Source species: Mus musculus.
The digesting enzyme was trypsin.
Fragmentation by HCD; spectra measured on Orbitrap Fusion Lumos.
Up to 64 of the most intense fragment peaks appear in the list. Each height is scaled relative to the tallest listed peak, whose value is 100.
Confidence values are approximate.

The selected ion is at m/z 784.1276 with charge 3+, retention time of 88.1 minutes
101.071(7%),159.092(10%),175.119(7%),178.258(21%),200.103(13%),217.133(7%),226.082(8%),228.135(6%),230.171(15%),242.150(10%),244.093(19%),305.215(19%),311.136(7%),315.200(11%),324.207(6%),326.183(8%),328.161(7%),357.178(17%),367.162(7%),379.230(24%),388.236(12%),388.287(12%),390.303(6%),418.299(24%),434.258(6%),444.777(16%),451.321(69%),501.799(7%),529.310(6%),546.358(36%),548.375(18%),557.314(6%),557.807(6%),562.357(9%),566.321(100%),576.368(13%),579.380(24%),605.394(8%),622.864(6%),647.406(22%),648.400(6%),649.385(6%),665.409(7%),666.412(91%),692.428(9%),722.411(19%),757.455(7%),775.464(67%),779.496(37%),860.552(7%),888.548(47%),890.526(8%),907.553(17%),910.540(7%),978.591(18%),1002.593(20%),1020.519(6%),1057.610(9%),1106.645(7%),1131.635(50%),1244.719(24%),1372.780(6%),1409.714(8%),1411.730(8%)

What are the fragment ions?
451.321: y1
579.380: y2
666.412: y3
779.496: y4
907.553: y5
978.591: y6
1106.645: y7
418.299: b1
546.358: b2
647.406: b3
775.464: b4
888.548: b5
1002.593: b6
1131.635: b7
1244.719: b8
1372.780: b9
562.357: y2-NH3
648.400: y3-H2O
649.385: y3-NH3
890.526: y5-NH3
757.455: b4-H2O
390.303: a1
860.552: a5
200.103: int. QA
226.082: int. NE-H2O
228.135: int. LN
242.150: int. QL
244.093: int. NE
328.161: int. QAQ
357.178: int. LNE
101.071: imm(Q)
305.215: intact tag

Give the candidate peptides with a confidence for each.
[+304.2071]-LQTQLNELQAQLSQK[+304.2071]
Assignment confidence: 99%

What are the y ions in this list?
y1, y2, y3, y4, y5, y6 and y7.

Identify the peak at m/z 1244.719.
The ion at m/z 1244.719 is b8, corresponding to the first 8 residues (LQTQLNEL), charge 1+.

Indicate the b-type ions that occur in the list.
b1, b2, b3, b4, b5, b6, b7, b8 and b9.

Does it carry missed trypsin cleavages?
Zero.